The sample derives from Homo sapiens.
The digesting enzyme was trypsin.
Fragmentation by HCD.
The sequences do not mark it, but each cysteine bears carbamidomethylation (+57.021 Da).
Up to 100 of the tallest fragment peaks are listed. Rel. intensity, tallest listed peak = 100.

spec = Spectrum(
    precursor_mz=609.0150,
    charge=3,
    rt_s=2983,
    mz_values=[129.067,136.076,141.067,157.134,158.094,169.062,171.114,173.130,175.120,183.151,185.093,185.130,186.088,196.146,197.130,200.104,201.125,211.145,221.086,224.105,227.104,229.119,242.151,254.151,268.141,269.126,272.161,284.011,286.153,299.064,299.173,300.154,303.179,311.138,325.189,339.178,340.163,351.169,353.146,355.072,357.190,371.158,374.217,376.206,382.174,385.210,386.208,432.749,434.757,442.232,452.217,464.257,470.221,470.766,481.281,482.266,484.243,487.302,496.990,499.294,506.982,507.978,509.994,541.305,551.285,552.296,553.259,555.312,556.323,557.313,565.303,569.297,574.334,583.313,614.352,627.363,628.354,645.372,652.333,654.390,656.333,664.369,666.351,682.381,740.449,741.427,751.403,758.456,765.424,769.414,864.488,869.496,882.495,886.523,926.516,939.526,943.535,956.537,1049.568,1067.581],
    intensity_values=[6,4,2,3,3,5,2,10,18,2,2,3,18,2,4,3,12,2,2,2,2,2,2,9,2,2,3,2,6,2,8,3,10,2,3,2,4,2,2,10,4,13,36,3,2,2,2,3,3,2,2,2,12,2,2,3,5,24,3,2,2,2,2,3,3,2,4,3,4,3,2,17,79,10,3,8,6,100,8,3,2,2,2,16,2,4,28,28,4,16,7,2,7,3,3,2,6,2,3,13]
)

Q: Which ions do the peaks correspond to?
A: 175.120: y1 +R; 303.179: y2 +Q; 374.217: y3 +A; 487.302: y4 +L; 574.334: y5 +S; 645.372: y6 +A; 758.456: y7 +L; 886.523: y8 +Q; 943.535: y9 +G; 211.145: b2 +LP; 484.243: b5 +SGE; 583.313: b6 +V; 682.381: b7 +V; 769.414: b8 +S; 882.495: b9 +I; 939.526: b10 +G; 1067.581: b11 +Q; 158.094: y1-NH3; 286.153: y2-NH3; 357.190: y3-NH3; 556.323: y5-H2O; 557.313: y5-NH3; 627.363: y6-H2O; 740.449: y7-H2O; 741.427: y7-NH3; 869.496: y8-NH3; 434.757: y8-H2O++; 926.516: y9-NH3; 565.303: b6-H2O; 664.369: b7-H2O; 751.403: b8-H2O; 864.488: b9-H2O; 1049.568: b11-H2O; 183.151: a2; 654.390: a7; 157.134: internal-LA-CO; 171.114: internal-IG; 173.130: internal-SI-CO; 185.093: internal-PS; 185.130: internal-LA; 186.088: internal-GQ; 200.104: internal-AQ; 201.125: internal-SI; 229.119: internal-EV; 242.151: internal-QL; 254.151: internal-LAS-H2O; 272.161: internal-LAS; 299.173: internal-IGQ; 371.158: internal-PSGE; 385.210: internal-GEVV; 386.208: internal-SIGQ; 569.297: internal-PSGEVV

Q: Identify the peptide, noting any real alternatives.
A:
1. LPSGEVVSIGQLASLAQR 99%

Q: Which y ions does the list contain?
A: y1, y2, y3, y4, y5, y6, y7, y8 and y9.

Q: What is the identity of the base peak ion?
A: The peak at m/z 645.372 is assigned to y6, which represents the last 6 residues (ASLAQR), charge 1+.